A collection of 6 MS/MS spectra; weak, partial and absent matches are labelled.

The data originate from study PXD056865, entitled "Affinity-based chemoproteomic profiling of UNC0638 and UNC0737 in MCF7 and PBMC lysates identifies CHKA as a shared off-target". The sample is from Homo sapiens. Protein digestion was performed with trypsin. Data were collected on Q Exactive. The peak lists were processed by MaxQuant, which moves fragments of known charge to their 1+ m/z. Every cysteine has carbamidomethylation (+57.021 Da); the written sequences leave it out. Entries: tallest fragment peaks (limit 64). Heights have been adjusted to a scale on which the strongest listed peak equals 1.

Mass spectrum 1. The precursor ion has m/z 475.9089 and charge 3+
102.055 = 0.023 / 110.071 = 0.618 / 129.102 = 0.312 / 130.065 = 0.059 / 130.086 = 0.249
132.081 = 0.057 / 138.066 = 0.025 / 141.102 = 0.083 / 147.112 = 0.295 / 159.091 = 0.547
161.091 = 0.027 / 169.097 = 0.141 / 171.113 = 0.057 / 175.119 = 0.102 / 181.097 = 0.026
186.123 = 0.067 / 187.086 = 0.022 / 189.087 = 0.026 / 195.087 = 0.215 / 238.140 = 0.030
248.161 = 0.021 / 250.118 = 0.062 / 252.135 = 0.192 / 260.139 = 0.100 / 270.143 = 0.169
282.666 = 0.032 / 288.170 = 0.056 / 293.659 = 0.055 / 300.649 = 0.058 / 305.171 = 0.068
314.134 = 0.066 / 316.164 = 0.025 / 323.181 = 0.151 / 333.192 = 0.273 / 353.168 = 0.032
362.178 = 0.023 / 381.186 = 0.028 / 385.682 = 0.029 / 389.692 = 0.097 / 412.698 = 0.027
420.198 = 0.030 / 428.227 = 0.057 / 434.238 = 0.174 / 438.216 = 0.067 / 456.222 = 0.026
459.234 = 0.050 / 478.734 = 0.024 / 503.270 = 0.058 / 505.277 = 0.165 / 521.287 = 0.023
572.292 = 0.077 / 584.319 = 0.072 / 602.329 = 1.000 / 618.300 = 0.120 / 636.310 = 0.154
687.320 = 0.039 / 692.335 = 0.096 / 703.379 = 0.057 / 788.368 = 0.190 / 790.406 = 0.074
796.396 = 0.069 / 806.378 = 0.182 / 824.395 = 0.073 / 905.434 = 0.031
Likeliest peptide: HGKPTDSTPATWK (very strong, 99%)
Labelled peaks:
102.055 = 0.023 [none] / 110.071 = 0.618 [H immonium] / 129.102 = 0.312 [y1-H2O] / 130.065 = 0.059 [none] / 130.086 = 0.249 [y1-NH3]
132.081 = 0.057 [none] / 138.066 = 0.025 [none] / 141.102 = 0.083 [internal PA-CO] / 147.112 = 0.295 [y1] / 159.091 = 0.547 [W immonium]
161.091 = 0.027 [internal ST-CO] / 169.097 = 0.141 [internal PA] / 171.113 = 0.057 [none] / 175.119 = 0.102 [none] / 181.097 = 0.026 [none]
186.123 = 0.067 [internal GK] / 187.086 = 0.022 [none] / 189.087 = 0.026 [internal ST] / 195.087 = 0.215 [b2] / 238.140 = 0.030 [none]
248.161 = 0.021 [none] / 250.118 = 0.062 [none] / 252.135 = 0.192 [b5-H2O²⁺] / 260.139 = 0.100 [none] / 270.143 = 0.169 [internal TPA]
282.666 = 0.032 [none] / 288.170 = 0.056 [none] / 293.659 = 0.055 [none] / 300.649 = 0.058 [none] / 305.171 = 0.068 [b3-H2O]
314.134 = 0.066 [internal PTD] / 316.164 = 0.025 [y2-NH3] / 323.181 = 0.151 [b3] / 333.192 = 0.273 [y2] / 353.168 = 0.032 [b7-H2O²⁺]
362.178 = 0.023 [b7²⁺] / 381.186 = 0.028 [none] / 385.682 = 0.029 [none] / 389.692 = 0.097 [none] / 412.698 = 0.027 [b8²⁺]
420.198 = 0.030 [none] / 428.227 = 0.057 [none] / 434.238 = 0.174 [y3] / 438.216 = 0.067 [none] / 456.222 = 0.026 [internal PATW]
459.234 = 0.050 [none] / 478.734 = 0.024 [none] / 503.270 = 0.058 [b5-H2O] / 505.277 = 0.165 [y4] / 521.287 = 0.023 [b5]
572.292 = 0.077 [none] / 584.319 = 0.072 [y5-H2O] / 602.329 = 1.000 [y5] / 618.300 = 0.120 [b6-H2O] / 636.310 = 0.154 [b6]
687.320 = 0.039 [none] / 692.335 = 0.096 [none] / 703.379 = 0.057 [y6] / 788.368 = 0.190 [none] / 790.406 = 0.074 [y7]
796.396 = 0.069 [a8] / 806.378 = 0.182 [b8-H2O] / 824.395 = 0.073 [b8] / 905.434 = 0.031 [y8]

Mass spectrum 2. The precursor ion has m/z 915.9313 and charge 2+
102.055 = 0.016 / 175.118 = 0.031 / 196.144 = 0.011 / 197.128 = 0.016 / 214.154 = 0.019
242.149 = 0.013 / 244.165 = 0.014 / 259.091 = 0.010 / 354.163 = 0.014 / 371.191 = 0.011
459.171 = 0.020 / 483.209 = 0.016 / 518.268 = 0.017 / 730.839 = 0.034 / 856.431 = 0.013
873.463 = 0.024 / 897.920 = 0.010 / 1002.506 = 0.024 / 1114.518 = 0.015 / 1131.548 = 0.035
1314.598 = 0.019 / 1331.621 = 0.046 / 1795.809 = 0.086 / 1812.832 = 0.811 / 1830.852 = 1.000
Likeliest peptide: QLEEAEEEAQRANASR (strong, 90%)
Labelled peaks:
102.055 = 0.016 [E immonium] / 175.118 = 0.031 [y1] / 196.144 = 0.011 [none] / 197.128 = 0.016 [none] / 214.154 = 0.019 [a2]
242.149 = 0.013 [b2] / 244.165 = 0.014 [none] / 259.091 = 0.010 [none] / 354.163 = 0.014 [b3-NH3] / 371.191 = 0.011 [b3]
459.171 = 0.020 [none] / 483.209 = 0.016 [b4-NH3] / 518.268 = 0.017 [y5] / 730.839 = 0.034 [y13²⁺] / 856.431 = 0.013 [y8-NH3]
873.463 = 0.024 [y8] / 897.920 = 0.010 [none] / 1002.506 = 0.024 [y9] / 1114.518 = 0.015 [y10-NH3] / 1131.548 = 0.035 [y10]
1314.598 = 0.019 [y12-NH3] / 1331.621 = 0.046 [y12] / 1795.809 = 0.086 [none] / 1812.832 = 0.811 [none] / 1830.852 = 1.000 [precursor]

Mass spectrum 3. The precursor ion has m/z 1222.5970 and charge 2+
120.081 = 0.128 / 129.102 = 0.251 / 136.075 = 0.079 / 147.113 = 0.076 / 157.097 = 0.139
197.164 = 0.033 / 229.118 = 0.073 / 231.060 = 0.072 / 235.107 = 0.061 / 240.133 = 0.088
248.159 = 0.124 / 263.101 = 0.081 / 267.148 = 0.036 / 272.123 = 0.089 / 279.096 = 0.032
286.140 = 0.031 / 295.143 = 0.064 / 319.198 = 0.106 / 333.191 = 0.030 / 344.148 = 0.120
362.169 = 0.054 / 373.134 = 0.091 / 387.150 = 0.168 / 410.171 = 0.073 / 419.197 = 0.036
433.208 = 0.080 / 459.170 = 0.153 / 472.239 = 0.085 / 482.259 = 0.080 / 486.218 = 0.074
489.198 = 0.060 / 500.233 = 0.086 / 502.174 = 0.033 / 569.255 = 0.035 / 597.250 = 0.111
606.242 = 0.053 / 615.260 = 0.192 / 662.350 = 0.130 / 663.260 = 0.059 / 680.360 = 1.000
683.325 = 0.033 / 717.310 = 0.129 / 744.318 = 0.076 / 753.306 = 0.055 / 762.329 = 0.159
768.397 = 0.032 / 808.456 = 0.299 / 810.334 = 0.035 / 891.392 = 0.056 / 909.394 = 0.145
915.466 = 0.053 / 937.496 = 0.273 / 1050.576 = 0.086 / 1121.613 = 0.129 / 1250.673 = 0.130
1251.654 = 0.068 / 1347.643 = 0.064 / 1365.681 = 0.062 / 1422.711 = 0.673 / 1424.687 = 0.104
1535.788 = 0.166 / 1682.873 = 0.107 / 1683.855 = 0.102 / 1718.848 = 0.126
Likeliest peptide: GVDDLDFFIGDEAIEKPTYATK (very strong, 99%)
Labelled peaks:
120.081 = 0.128 [F immonium] / 129.102 = 0.251 [a2] / 136.075 = 0.079 [Y immonium] / 147.113 = 0.076 [y1] / 157.097 = 0.139 [b2]
197.164 = 0.033 [none] / 229.118 = 0.073 [internal DL] / 231.060 = 0.072 [internal DD] / 235.107 = 0.061 [internal YA] / 240.133 = 0.088 [none]
248.159 = 0.124 [y2] / 263.101 = 0.081 [internal DF] / 267.148 = 0.036 [internal FF-CO] / 272.123 = 0.089 [b3] / 279.096 = 0.032 [none]
286.140 = 0.031 [internal IGD] / 295.143 = 0.064 [internal FF] / 319.198 = 0.106 [y3] / 333.191 = 0.030 [none] / 344.148 = 0.120 [none]
362.169 = 0.054 [internal PTY] / 373.134 = 0.091 [internal GDEA] / 387.150 = 0.168 [b4] / 410.171 = 0.073 [internal DFF] / 419.197 = 0.036 [none]
433.208 = 0.080 [internal FIGD] / 459.170 = 0.153 [internal DDLD] / 472.239 = 0.085 [a5] / 482.259 = 0.080 [y4] / 486.218 = 0.074 [none]
489.198 = 0.060 [none] / 500.233 = 0.086 [b5] / 502.174 = 0.033 [none] / 569.255 = 0.035 [none] / 597.250 = 0.111 [b6-H2O]
606.242 = 0.053 [none] / 615.260 = 0.192 [b6] / 662.350 = 0.130 [y6-H2O] / 663.260 = 0.059 [none] / 680.360 = 1.000 [y6]
683.325 = 0.033 [none] / 717.310 = 0.129 [none] / 744.318 = 0.076 [b7-H2O] / 753.306 = 0.055 [none] / 762.329 = 0.159 [b7]
768.397 = 0.032 [y14²⁺] / 808.456 = 0.299 [y7] / 810.334 = 0.035 [none] / 891.392 = 0.056 [b8-H2O] / 909.394 = 0.145 [b8]
915.466 = 0.053 [y16²⁺] / 937.496 = 0.273 [y8] / 1050.576 = 0.086 [y9] / 1121.613 = 0.129 [y10] / 1250.673 = 0.130 [y11]
1251.654 = 0.068 [none] / 1347.643 = 0.064 [none] / 1365.681 = 0.062 [y12] / 1422.711 = 0.673 [y13] / 1424.687 = 0.104 [none]
1535.788 = 0.166 [y14] / 1682.873 = 0.107 [y15] / 1683.855 = 0.102 [none] / 1718.848 = 0.126 [none]

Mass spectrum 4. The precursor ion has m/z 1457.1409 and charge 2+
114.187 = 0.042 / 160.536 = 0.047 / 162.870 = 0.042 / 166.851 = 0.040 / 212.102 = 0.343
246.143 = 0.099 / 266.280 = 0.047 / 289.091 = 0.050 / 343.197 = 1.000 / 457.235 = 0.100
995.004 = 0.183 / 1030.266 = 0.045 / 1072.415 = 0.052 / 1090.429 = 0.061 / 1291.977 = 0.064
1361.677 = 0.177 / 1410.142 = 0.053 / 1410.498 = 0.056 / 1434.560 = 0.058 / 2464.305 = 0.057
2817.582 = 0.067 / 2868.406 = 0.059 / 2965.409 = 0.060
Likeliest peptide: SEDEEDAAKDTYIIECQGIGMTNPNL (weak, 60%)
Labelled peaks:
114.187 = 0.042 [none] / 160.536 = 0.047 [none] / 162.870 = 0.042 [none] / 166.851 = 0.040 [none] / 212.102 = 0.343 [internal NP]
246.143 = 0.099 [y2] / 266.280 = 0.047 [none] / 289.091 = 0.050 [none] / 343.197 = 1.000 [y3] / 457.235 = 0.100 [y4]
995.004 = 0.183 [none] / 1030.266 = 0.045 [none] / 1072.415 = 0.052 [b10-H2O] / 1090.429 = 0.061 [b10] / 1291.977 = 0.064 [none]
1361.677 = 0.177 [none] / 1410.142 = 0.053 [none] / 1410.498 = 0.056 [none] / 1434.560 = 0.058 [none] / 2464.305 = 0.057 [none]
2817.582 = 0.067 [none] / 2868.406 = 0.059 [none] / 2965.409 = 0.060 [none]

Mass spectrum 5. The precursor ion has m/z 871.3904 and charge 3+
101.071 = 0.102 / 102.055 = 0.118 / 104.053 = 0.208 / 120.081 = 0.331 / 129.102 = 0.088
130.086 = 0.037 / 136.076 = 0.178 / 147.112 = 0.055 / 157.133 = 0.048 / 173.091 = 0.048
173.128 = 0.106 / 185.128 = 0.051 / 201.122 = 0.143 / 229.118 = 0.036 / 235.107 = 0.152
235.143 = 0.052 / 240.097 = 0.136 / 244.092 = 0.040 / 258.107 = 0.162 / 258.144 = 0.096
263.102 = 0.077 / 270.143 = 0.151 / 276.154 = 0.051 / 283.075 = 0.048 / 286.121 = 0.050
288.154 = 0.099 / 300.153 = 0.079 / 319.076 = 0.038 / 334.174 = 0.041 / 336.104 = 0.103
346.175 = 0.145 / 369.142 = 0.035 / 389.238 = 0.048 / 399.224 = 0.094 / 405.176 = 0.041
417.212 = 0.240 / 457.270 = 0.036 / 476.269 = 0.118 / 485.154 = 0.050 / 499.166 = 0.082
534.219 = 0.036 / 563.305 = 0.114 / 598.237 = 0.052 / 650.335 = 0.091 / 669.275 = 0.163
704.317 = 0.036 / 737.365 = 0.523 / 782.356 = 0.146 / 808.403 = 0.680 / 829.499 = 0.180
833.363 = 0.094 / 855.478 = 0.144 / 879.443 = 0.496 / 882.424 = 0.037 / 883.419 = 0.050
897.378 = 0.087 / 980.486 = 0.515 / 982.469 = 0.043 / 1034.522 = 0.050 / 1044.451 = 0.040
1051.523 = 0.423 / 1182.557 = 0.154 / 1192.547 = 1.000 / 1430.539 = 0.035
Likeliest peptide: LCYVALDFEQEM(ox)AM(ox)AASSSSLEK (strong, 90%)
Labelled peaks:
101.071 = 0.102 [Q immonium] / 102.055 = 0.118 [E immonium] / 104.053 = 0.208 [M immonium] / 120.081 = 0.331 [F immonium] / 129.102 = 0.088 [y1-H2O]
130.086 = 0.037 [y1-NH3] / 136.076 = 0.178 [Y immonium] / 147.112 = 0.055 [y1] / 157.133 = 0.048 [none] / 173.091 = 0.048 [none]
173.128 = 0.106 [none] / 185.128 = 0.051 [none] / 201.122 = 0.143 [none] / 229.118 = 0.036 [none] / 235.107 = 0.152 [none]
235.143 = 0.052 [none] / 240.097 = 0.136 [none] / 244.092 = 0.040 [none] / 258.107 = 0.162 [none] / 258.144 = 0.096 [y2-H2O]
263.102 = 0.077 [none] / 270.143 = 0.151 [internal SSL-H2O] / 276.154 = 0.051 [y2] / 283.075 = 0.048 [none] / 286.121 = 0.050 [none]
288.154 = 0.099 [internal SSL] / 300.153 = 0.079 [internal ALD] / 319.076 = 0.038 [none] / 334.174 = 0.041 [internal YVA] / 336.104 = 0.103 [none]
346.175 = 0.145 [none] / 369.142 = 0.035 [none] / 389.238 = 0.048 [y3] / 399.224 = 0.094 [internal VALD] / 405.176 = 0.041 [internal FEQ]
417.212 = 0.240 [none] / 457.270 = 0.036 [none] / 476.269 = 0.118 [y4] / 485.154 = 0.050 [none] / 499.166 = 0.082 [none]
534.219 = 0.036 [internal FEQE] / 563.305 = 0.114 [y5] / 598.237 = 0.052 [none] / 650.335 = 0.091 [y6] / 669.275 = 0.163 [none]
704.317 = 0.036 [none] / 737.365 = 0.523 [y7] / 782.356 = 0.146 [none] / 808.403 = 0.680 [y8] / 829.499 = 0.180 [none]
833.363 = 0.094 [none] / 855.478 = 0.144 [none] / 879.443 = 0.496 [y9] / 882.424 = 0.037 [none] / 883.419 = 0.050 [none]
897.378 = 0.087 [none] / 980.486 = 0.515 [none] / 982.469 = 0.043 [b8] / 1034.522 = 0.050 [none] / 1044.451 = 0.040 [none]
1051.523 = 0.423 [none] / 1182.557 = 0.154 [none] / 1192.547 = 1.000 [none] / 1430.539 = 0.035 [none]

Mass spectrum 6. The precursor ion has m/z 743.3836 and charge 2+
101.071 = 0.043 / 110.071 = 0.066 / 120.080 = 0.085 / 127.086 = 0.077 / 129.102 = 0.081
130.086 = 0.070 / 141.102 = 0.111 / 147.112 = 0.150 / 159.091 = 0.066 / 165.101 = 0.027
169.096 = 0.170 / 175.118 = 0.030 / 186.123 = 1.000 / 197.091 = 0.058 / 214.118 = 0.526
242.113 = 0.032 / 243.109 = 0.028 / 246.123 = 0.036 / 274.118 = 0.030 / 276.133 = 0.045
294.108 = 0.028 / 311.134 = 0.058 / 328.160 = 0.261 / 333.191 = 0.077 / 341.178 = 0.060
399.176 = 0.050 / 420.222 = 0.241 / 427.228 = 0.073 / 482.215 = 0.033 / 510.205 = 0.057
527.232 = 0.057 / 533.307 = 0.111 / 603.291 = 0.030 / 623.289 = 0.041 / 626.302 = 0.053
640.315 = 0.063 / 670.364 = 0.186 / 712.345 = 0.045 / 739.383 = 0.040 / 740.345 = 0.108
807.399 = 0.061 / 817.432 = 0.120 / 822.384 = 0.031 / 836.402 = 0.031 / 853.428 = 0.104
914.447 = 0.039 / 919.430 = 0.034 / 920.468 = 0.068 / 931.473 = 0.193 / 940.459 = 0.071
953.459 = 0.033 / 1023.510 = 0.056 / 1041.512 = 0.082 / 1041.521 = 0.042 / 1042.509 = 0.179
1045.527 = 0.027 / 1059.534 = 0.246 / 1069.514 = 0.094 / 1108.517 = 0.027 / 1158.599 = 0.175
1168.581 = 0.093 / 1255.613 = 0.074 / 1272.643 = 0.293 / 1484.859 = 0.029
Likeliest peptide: NVNVQNFHISWK (very strong, 99%)
Labelled peaks:
101.071 = 0.043 [Q immonium] / 110.071 = 0.066 [H immonium] / 120.080 = 0.085 [F immonium] / 127.086 = 0.077 [none] / 129.102 = 0.081 [y1-H2O]
130.086 = 0.070 [y1-NH3] / 141.102 = 0.111 [none] / 147.112 = 0.150 [y1] / 159.091 = 0.066 [W immonium] / 165.101 = 0.027 [none]
169.096 = 0.170 [none] / 175.118 = 0.030 [none] / 186.123 = 1.000 [a2] / 197.091 = 0.058 [b2-NH3] / 214.118 = 0.526 [b2]
242.113 = 0.032 [none] / 243.109 = 0.028 [internal QN] / 246.123 = 0.036 [internal SW-CO] / 274.118 = 0.030 [internal SW] / 276.133 = 0.045 [none]
294.108 = 0.028 [none] / 311.134 = 0.058 [b3-NH3] / 328.160 = 0.261 [b3] / 333.191 = 0.077 [y2] / 341.178 = 0.060 [none]
399.176 = 0.050 [internal NFH] / 420.222 = 0.241 [y3] / 427.228 = 0.073 [b4] / 482.215 = 0.033 [none] / 510.205 = 0.057 [none]
527.232 = 0.057 [internal QNFH] / 533.307 = 0.111 [y4] / 603.291 = 0.030 [none] / 623.289 = 0.041 [none] / 626.302 = 0.053 [none]
640.315 = 0.063 [none] / 670.364 = 0.186 [y5] / 712.345 = 0.045 [none] / 739.383 = 0.040 [none] / 740.345 = 0.108 [none]
807.399 = 0.061 [none] / 817.432 = 0.120 [y6] / 822.384 = 0.031 [none] / 836.402 = 0.031 [none] / 853.428 = 0.104 [none]
914.447 = 0.039 [y7-NH3] / 919.430 = 0.034 [none] / 920.468 = 0.068 [none] / 931.473 = 0.193 [y7] / 940.459 = 0.071 [none]
953.459 = 0.033 [b8] / 1023.510 = 0.056 [none] / 1041.512 = 0.082 [none] / 1041.521 = 0.042 [y8-H2O] / 1042.509 = 0.179 [y8-NH3]
1045.527 = 0.027 [none] / 1059.534 = 0.246 [y8] / 1069.514 = 0.094 [none] / 1108.517 = 0.027 [none] / 1158.599 = 0.175 [y9]
1168.581 = 0.093 [none] / 1255.613 = 0.074 [y10-NH3] / 1272.643 = 0.293 [y10] / 1484.859 = 0.029 [none]